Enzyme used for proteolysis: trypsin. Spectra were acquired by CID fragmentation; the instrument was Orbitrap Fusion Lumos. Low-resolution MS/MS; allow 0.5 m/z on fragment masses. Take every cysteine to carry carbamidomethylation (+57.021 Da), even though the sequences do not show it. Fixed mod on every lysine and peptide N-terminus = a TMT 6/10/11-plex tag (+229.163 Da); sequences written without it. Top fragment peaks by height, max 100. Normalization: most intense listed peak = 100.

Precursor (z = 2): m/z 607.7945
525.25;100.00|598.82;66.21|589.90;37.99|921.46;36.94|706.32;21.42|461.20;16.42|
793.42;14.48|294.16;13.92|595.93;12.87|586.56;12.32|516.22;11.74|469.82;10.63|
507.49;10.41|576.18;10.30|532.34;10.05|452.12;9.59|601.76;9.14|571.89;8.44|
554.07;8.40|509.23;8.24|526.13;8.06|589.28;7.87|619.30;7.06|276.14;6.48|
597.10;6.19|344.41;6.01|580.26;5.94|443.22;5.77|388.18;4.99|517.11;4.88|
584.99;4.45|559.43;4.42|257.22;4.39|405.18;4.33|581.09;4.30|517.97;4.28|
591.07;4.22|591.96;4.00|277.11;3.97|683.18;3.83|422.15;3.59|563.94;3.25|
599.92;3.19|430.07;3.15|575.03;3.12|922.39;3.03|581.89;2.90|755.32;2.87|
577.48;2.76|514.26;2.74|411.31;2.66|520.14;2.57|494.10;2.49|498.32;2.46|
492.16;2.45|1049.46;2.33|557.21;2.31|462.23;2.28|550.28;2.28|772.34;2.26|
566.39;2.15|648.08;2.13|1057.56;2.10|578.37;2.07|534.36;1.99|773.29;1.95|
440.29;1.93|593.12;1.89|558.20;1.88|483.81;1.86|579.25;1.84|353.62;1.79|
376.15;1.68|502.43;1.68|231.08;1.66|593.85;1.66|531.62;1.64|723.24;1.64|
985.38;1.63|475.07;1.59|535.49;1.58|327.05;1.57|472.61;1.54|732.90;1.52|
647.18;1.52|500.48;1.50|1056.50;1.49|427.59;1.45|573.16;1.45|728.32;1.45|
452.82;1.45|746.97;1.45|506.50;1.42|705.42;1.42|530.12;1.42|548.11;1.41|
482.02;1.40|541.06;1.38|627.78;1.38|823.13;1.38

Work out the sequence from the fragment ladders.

Converting the precursor at m/z 607.7945 (2+) to neutral mass gives 1213.574 Da.

Start at 19.018 (water plus a proton) and follow the y series from the C-terminus:
y2 294.16: +275.14 = a gap (could be C(+57.02) + D, or F + Q, or M(+15.99) + Q, in either order)
y3 422.15: +127.99 = Q
y4 509.23: +87.08 = S
From the end of the y ladder to the whole peptide (MH+): 705.35 = a gap, left open

b series, N-terminal end first, starting from the mass of a proton (1.007):
b ion 532.34: +531.33 = a gap, left open
b ion 619.30: +86.96 = S
b ion 706.32: +87.02 = S
b ion 793.42: +87.10 = S
b ion 921.46: +128.04 = Q
b ion 1049.46: +128.00 = Q
From the end of the b ladder to the whole peptide (MH+, less water): 147.11 = F

Sequence with mass gaps: <gap 531.33>SSSQQF.

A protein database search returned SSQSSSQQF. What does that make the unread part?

[TMT6plex]-SSQ weighs 531.286, for the gap of 531.33.
Total: 1213.578 Da calculated, 1213.574 Da from the precursor.

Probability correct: 99%
What each peak is: y2-H2O 276.14, y2 294.16, y3-NH3 405.18, y3 422.15, y4-NH3 492.16, y4 509.23, b3-H2O 514.26, b3 532.34, p-H2O++ 598.82, b4 619.30, b5 706.32, b6 793.42, b7 921.46, b7 isotope 922.39, b8 1049.46